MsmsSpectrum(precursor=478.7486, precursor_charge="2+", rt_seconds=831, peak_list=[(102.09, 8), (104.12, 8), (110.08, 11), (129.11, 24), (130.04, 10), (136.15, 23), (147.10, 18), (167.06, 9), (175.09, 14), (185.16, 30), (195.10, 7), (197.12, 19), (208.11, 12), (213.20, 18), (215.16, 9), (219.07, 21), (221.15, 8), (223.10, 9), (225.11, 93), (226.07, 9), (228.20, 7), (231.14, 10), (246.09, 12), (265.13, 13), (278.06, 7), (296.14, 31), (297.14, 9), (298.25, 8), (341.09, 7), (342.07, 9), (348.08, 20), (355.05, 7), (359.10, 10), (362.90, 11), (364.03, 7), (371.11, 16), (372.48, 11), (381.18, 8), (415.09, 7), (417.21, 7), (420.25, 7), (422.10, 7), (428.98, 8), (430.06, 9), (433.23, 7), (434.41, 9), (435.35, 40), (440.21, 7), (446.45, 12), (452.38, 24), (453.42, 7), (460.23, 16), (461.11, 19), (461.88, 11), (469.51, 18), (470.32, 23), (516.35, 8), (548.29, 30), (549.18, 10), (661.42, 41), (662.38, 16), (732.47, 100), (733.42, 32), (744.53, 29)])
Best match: SHALNATSR (very high, 99%)
PTMs: none
Elemental formula: C38H65N15O14
Calculated mass: 955.4835 Da
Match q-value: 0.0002
Protein's organism: Ruminiclostridium cellulolyticum
Order not shown by the fragments: N5-S8
Interpreted peaks: 110.08 -> imm(H); 175.09 -> y1; 197.12 -> a2; 225.11 -> b2; 278.06 -> b3-18; 296.14 -> b3; 381.18 -> a4; 417.21 -> y4-17; 435.35 -> y8(2+); 548.29 -> y5; 549.18 -> y5 iso1; 661.42 -> y6; 662.38 -> y6 iso1; 732.47 -> y7; 733.42 -> y7 iso1

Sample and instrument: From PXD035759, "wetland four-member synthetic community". The sample: organism: Ruminiclostridium cellulolyticum + Desulfovibrio vulgaris + Methanospirillum hungatei + Methanosaeta concilii; strain: H10 + Hildenborough + JF-1 + GP6; material: cells (quad-culture cell pellet); medium: modified VM medium with 10 g/L cellulose. The proteins had been digested by trypsin. The spectra come from LTQ Orbitrap Elite, and fragmentation was by HCD. Fragment m/z values are accurate only to about 0.5.